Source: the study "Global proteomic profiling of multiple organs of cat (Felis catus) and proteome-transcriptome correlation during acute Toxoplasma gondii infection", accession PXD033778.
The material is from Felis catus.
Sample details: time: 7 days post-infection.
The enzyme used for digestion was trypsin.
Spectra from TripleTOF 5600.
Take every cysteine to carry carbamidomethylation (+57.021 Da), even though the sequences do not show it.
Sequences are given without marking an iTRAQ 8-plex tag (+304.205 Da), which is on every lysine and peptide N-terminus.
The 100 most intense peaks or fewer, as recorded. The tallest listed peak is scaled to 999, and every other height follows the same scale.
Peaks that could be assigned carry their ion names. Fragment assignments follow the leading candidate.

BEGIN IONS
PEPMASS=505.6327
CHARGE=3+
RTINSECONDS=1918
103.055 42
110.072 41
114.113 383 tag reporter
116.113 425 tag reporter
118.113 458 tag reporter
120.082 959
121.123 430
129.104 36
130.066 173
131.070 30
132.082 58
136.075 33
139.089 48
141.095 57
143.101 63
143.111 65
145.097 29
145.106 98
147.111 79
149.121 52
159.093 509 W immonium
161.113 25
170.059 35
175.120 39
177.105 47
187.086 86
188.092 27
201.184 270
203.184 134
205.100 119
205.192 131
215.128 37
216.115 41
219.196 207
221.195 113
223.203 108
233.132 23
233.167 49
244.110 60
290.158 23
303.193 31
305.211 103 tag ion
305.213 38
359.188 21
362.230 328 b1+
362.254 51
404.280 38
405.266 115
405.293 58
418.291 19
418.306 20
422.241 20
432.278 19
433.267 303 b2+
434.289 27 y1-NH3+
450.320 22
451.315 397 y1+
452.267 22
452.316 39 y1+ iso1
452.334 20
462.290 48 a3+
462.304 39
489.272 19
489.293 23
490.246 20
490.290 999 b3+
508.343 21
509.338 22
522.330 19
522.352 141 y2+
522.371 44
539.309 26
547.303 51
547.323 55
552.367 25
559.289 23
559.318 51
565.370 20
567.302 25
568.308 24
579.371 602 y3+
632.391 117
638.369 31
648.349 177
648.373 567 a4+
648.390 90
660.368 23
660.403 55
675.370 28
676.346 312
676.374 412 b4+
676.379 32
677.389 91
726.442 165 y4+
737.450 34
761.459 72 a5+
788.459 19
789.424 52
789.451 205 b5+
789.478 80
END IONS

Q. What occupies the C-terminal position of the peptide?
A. K, that is, lysine.

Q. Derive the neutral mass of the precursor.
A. The m/z less the proton mass (1.00728), all multiplied by 3, is 1513.876 Da.

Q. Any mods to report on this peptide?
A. Nope.

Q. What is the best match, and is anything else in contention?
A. GAGWLFGAK
Chance of being right: 99%

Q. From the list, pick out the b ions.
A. b1, b2, b3, b4 and b5.

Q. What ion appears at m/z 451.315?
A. m/z 451.315 represents y1+, namely the last residue (K), charge 1+.